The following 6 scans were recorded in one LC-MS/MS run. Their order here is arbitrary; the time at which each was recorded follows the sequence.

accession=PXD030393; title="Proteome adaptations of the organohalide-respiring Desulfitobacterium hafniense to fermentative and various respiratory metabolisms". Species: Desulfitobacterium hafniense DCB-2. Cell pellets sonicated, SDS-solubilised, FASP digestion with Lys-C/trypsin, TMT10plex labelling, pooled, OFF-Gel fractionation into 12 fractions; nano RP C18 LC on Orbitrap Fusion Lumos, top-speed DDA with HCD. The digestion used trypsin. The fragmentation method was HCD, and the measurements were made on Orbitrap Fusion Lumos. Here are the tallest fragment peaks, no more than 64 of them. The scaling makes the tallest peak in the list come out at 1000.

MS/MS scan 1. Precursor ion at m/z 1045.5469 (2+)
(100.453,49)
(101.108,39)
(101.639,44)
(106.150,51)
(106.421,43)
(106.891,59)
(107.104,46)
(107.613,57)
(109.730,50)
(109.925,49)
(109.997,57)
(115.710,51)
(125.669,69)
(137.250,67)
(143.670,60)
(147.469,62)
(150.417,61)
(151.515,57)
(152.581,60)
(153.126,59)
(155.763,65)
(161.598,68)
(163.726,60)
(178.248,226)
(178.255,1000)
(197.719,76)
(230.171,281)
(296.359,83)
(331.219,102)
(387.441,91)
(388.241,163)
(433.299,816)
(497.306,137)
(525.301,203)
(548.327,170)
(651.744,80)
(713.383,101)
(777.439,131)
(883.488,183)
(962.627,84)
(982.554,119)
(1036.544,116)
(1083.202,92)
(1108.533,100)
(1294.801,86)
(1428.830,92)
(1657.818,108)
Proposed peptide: (tmt)-TGHSTVAVTDDGTAN(deam)GK(tmt), probability 0.99
Fragment matches:
230.171 intact tag
331.219 b1
388.241 b2
433.299 y2
497.306 a3
525.301 b3
548.327 y3
713.383 b5
777.439 y6
883.488 b7
982.554 b8
1036.544 p-18(2+)
1108.533 y9
RT: 55.9 min

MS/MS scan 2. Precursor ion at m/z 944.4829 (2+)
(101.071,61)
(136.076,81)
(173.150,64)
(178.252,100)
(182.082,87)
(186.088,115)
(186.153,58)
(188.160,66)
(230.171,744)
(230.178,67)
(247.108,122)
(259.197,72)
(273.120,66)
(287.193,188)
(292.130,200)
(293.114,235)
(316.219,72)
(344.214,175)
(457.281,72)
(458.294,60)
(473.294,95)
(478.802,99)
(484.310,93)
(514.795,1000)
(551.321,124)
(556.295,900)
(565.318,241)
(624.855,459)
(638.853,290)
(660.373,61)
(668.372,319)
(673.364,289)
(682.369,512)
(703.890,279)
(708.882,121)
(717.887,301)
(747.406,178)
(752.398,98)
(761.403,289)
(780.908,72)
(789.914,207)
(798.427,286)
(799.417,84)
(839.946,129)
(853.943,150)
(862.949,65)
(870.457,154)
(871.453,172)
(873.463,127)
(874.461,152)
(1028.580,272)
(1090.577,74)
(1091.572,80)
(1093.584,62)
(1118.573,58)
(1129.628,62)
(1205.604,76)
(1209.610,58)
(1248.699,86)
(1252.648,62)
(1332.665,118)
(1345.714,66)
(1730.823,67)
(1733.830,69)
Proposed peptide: (tmt)-GGPDK(tmt)DTFSASGQY, probability 0.99
Fragment matches:
101.071 imm Q
136.076 imm Y
182.082 y1
186.088 internal GQ
230.171 intact tag
259.197 a1
273.120 internal SGQ
287.193 b1
292.130 y2-18
293.114 y2-17
316.219 a2
344.214 b2
473.294 internal DK(tmt)
556.295 b4
565.318 b7(2+)
638.853 b8(2+)
673.364 b9-18(2+)
682.369 b9(2+)
708.882 b10-18(2+)
717.887 b10(2+)
752.398 b11-18(2+)
761.403 b11(2+)
780.908 b12-18(2+)
789.914 b12(2+)
853.943 b13(2+)
1028.580 b6
1129.628 b7
1332.665 y10
1345.714 b9-18
RT: 72.3 min

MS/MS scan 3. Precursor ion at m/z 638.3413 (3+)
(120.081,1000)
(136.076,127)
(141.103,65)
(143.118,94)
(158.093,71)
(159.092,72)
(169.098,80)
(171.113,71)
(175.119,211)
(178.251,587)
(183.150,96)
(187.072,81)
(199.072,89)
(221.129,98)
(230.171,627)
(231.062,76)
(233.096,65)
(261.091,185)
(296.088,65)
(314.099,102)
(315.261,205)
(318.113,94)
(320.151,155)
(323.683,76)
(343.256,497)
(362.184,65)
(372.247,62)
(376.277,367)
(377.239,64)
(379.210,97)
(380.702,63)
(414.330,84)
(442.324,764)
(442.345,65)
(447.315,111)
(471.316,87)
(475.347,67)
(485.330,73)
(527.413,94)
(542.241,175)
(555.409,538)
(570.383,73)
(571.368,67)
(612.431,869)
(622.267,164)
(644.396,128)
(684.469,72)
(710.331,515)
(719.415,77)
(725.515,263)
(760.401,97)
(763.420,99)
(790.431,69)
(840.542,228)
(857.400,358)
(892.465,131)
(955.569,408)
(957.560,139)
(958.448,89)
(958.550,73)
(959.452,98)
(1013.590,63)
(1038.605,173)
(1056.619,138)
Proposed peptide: (tmt)-IVIGLDDTFAPM(diox)GFR, probability 0.90
Fragment matches:
120.081 imm F
141.103 internal AP-28
143.118 internal IG-28
158.093 y1-17
169.098 internal AP
171.113 internal IG
175.119 y1
230.171 intact tag
231.062 internal DD
233.096 internal PM(diox)-28
261.091 internal PM(diox)
315.261 a1
318.113 internal PM(diox)G
320.151 y5(2+)
343.256 b1
362.184 y3-17
379.210 y3
414.330 a2
442.324 b2
527.413 a3
542.241 y4
555.409 b3
612.431 b4
622.267 y5-17
710.331 y6
725.515 b5
840.542 b6
857.400 y7
955.569 b7
958.448 y8
959.452 y8 13C
1038.605 b8-18
1056.619 b8
RT: 115.7 min

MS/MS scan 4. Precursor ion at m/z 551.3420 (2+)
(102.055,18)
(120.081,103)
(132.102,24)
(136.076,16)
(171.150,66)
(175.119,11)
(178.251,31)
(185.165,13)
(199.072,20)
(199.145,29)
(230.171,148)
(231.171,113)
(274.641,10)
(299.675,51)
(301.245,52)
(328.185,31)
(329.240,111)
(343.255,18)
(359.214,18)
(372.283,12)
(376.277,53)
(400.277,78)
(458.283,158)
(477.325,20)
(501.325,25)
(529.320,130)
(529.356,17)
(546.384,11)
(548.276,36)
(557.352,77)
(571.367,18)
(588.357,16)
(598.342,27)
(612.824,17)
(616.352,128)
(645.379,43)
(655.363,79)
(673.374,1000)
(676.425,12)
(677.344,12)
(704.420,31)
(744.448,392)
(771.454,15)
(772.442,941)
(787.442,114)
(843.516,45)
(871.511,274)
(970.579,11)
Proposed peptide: (tmt)-VAESGVVVL, probability 0.99
Fragment matches:
102.055 imm E
132.102 y1
171.150 internal VV-28
199.145 internal VV
230.171 intact tag
231.171 y2
301.245 a1
329.240 b1
372.283 a2
400.277 b2
501.325 a3
529.320 b3
588.357 a4
598.342 b4-18
616.352 b4
645.379 a5
655.363 b5-18
673.374 b5
744.448 a6
772.442 b6
843.516 a7
871.511 b7
970.579 b8
RT: 100.0 min

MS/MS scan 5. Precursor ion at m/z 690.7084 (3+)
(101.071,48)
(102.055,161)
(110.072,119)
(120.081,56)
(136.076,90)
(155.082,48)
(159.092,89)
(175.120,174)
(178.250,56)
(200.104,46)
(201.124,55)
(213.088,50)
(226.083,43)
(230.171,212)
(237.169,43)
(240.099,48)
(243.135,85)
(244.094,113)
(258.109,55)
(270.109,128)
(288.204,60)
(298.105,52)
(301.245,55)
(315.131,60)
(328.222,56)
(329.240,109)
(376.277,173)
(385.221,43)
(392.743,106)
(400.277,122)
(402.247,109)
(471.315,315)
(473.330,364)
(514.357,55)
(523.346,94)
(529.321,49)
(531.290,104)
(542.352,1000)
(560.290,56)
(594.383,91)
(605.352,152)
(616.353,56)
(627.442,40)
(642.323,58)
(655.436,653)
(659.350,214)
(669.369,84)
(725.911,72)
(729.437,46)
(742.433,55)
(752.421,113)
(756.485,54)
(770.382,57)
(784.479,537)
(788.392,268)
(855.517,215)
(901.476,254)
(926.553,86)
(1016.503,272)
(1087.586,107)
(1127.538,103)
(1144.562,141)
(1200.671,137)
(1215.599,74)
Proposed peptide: (tmt)-VAAALEAAQDLEQENIR, probability 0.99
Fragment matches:
101.071 imm Q
102.055 imm E
175.120 y1
200.104 internal AQ
230.171 intact tag
240.099 internal EQ-18
243.135 internal LE
244.094 internal QD
258.109 internal EQ
288.204 y2
301.245 a1
315.131 internal AQD
329.240 b1
385.221 y3-17
400.277 b2
402.247 y3
471.315 b3
514.357 a4
531.290 y4
542.352 b4
627.442 a5
642.323 y5-17
655.436 b5
659.350 y5
756.485 a6
770.382 y6-18
784.479 b6
788.392 y6
855.517 b7
901.476 y7
926.553 b8
1016.503 y8
1127.538 y9-17
1144.562 y9
1215.599 y10
RT: 106.6 min

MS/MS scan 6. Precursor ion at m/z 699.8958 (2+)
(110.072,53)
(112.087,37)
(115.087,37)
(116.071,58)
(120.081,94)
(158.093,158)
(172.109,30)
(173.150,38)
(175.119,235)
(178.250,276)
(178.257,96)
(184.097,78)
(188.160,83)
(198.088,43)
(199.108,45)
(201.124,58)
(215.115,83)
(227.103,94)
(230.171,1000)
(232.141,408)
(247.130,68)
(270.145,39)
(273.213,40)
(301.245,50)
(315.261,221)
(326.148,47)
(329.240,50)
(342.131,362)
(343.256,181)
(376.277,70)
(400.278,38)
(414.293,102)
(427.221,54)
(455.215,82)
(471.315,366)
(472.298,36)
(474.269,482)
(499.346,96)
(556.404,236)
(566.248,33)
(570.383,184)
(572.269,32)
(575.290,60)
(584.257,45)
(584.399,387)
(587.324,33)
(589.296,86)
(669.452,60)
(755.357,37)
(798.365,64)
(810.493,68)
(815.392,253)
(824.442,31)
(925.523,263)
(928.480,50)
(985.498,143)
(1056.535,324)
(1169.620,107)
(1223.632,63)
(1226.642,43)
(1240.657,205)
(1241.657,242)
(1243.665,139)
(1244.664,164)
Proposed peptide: (tmt)-IAGLPEDLEGR, probability 0.99
Fragment matches:
112.087 imm R-17
158.093 y1-17
175.119 y1
199.108 internal PE-28
215.115 y2-17
227.103 internal PE
230.171 intact tag
232.141 y2
315.261 a1
342.131 internal PED
343.256 b1
414.293 b2
455.215 internal LPED
471.315 b3
474.269 y4
556.404 a4
572.269 y5-17
584.257 internal PEDLE
584.399 b4
589.296 y5
798.365 y7-17
810.493 b6
815.392 y7
925.523 b7
928.480 y8
985.498 y9
1056.535 y10
RT: 89.2 min